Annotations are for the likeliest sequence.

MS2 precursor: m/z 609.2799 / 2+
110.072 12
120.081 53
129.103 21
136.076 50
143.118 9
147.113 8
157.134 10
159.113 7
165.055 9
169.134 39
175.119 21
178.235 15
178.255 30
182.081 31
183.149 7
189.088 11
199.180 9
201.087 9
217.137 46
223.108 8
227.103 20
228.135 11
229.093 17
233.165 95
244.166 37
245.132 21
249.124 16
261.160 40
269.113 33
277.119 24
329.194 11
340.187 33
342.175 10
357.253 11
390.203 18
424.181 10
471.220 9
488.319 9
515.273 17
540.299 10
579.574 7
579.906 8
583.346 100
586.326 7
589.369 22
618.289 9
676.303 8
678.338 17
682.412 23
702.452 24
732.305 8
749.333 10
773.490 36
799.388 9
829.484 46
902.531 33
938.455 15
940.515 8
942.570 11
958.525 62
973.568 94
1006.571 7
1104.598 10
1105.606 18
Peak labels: 120.08 immonium F, 136.08 immonium Y, 182.08 y1, 229.09 b2, 269.11 y2, 342.18 b3, 471.22 b4, 618.29 b5, 732.31 b6-NH3, 749.33 b6
Match: NNIEFMVTSY (confidence 0.90)
Modifications: none | Elemental formula: C54H80N12O18S | Precursor mass error: +1.5 ppm | Backbone bonds with an ion: 7 of 9 | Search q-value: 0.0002 | Precursor neutral mass: 1216.545 Da | Peptide ends: one end was not made by the enzyme | Stretches of unproven order: V7-T8

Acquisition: The sample material stems from Moorella thermoacetica ATCC 39073. Sample details: strain: ATCC 39073. Proteolysis was carried out with trypsin. Note that the data were acquired on Orbitrap Fusion Lumos with HCD fragmentation.